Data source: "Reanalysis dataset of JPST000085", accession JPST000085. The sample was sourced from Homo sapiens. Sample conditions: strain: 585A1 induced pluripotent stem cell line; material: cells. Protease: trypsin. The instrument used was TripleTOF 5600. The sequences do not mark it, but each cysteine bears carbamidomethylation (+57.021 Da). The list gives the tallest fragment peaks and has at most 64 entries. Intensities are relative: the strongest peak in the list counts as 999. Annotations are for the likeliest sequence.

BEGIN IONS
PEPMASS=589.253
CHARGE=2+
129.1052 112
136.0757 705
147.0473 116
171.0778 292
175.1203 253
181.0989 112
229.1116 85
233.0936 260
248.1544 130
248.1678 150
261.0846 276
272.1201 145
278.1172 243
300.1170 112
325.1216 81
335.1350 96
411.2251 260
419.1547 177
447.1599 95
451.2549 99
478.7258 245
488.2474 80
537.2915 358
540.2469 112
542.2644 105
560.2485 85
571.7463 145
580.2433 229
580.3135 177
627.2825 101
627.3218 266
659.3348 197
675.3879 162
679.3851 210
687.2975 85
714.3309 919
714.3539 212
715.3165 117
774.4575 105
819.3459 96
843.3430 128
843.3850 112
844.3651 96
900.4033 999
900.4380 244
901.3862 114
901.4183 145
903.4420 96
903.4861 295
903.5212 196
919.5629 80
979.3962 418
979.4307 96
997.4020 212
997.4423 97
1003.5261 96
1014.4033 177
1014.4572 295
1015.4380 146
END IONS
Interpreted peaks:
| m/z | ion |
|---|---|
| 248.1678 | y2+ |
| 411.2251 | y3+ |
| 714.3309 | y6+ |
| 843.3850 | y7+ |
| 900.4033 | y8+ |
| 1014.4572 | y9+ |
| 278.1172 | b2+ |
| 335.1350 | b3+ |
| 129.1052 | y1-H2O+ |
| 997.4020 | y9-NH3+ |
| 261.0846 | b2-NH3+ |
| 447.1599 | b4-NH3+ |
| 580.2433 | parent-H2O++ |
| 136.0757 | immonium Y |
Possible identities:
1. YNGESSEYTK - 0.99
Modifications: none | Calculated monoisotopic mass: 1176.4935 Da | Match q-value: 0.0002 | Protein match: Chromatin remodeling regulator CECR2 (CECR2, Q9BXF3) | Protein positions: 513-522 | Protein's organism: Homo sapiens | Observed mass: 1176.491 Da